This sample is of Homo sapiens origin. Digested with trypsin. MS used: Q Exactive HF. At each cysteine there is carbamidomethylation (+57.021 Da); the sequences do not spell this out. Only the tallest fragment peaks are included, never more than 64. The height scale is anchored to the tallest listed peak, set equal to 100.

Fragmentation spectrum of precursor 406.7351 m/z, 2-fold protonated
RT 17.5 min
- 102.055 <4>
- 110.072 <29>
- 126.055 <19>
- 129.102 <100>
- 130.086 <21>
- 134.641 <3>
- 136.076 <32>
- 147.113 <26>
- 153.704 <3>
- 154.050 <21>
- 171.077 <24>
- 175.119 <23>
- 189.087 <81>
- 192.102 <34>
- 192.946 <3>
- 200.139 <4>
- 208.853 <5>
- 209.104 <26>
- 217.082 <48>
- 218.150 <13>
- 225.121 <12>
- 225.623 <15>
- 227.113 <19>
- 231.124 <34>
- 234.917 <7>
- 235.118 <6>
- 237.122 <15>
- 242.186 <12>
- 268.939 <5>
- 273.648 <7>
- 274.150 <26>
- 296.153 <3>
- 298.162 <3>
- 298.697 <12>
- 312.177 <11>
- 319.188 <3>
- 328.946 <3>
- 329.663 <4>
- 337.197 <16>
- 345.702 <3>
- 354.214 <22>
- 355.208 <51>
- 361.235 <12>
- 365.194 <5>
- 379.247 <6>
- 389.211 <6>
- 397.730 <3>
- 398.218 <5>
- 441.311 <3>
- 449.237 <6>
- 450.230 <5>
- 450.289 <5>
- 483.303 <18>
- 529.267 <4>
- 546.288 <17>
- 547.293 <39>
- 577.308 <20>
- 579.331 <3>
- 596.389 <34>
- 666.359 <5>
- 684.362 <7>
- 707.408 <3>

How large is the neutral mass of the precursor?
In daltons, 811.456, from (m/z − 1.00728) × 2.

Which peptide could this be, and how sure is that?
- SELKHAK, strong, 95%

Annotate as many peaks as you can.
| m/z | ion |
|---|---|
| 147.113 | y1 +K |
| 218.150 | y2 +A |
| 355.208 | y3 +H |
| 483.303 | y4 +K |
| 596.389 | y5 +L |
| 298.697 | y5++ |
| 217.082 | b2 +SE |
| 298.162 | b5++ +LKH |
| 666.359 | b6 +A |
| 129.102 | y1-H2O |
| 130.086 | y1-NH3 |
| 200.139 | y2-H2O |
| 337.197 | y3-H2O |
| 354.214 | y6-H2O++ |
| 577.308 | b5-H2O |
| 189.087 | a2 |
| 397.730 | precursor-H2O++ |
| 398.218 | precursor-NH3++ |
| 379.247 | LKH internal |
| 102.055 | immonium E |
| 110.072 | immonium H |

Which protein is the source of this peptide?
Delta-1-pyrroline-5-carboxylate synthase (ALDH18A1, P54886), residues 65 to 71.